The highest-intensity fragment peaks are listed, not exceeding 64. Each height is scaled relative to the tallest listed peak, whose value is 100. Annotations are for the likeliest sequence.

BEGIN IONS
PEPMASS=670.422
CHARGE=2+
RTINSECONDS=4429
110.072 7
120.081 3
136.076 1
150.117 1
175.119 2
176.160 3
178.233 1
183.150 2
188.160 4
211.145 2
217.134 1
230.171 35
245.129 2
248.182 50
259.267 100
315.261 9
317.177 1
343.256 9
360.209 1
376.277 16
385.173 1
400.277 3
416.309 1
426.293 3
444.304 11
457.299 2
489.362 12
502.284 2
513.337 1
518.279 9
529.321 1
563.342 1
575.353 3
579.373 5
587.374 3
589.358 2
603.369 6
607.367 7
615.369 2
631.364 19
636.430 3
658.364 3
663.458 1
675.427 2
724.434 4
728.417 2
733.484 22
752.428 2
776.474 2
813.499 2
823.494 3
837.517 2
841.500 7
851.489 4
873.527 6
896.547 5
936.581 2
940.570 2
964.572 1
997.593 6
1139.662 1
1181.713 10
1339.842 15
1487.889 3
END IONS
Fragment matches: y1 (376.277), y2 (489.362), y3 (636.430), y4 (733.484), y5 (896.547), y6 (997.593), b1 (343.256), b2 (444.304), b3 (607.367), b5 (851.489), b6 (964.572), b2-H2O (426.293), b3-H2O (589.358), a1 (315.261), a2 (416.309), a3 (579.373), a5 (823.494), a6 (936.581), precursor (1339.842), immonium F (120.081), immonium Y (136.076), intact tag (230.171)
Proposed sequence: [+229.1629]-ITYPFIK[+229.1629] (confidence 0.99)
Elemental formula: C61[13C]8H108N10[15N]2O14
Theoretical neutral mass: 1338.8317 Da
Matched intensity: 38%
Bonds covered: 6 of 6
Protein: UPF0053 protein YugS (yugS, O05241)
Protein positions: 148-154
Taxon: Bacillus subtilis
Precursor neutral mass: 1338.829 Da
Order taken from the database: none

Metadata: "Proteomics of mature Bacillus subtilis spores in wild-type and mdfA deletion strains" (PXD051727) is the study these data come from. Derived from Bacillus subtilis PY79. Sample details: strain: PY79; material: mature spores; extract: high pH reversed-phase peptide fraction; fraction: 8. Digested with trypsin. For these measurements the instrument was Orbitrap Fusion.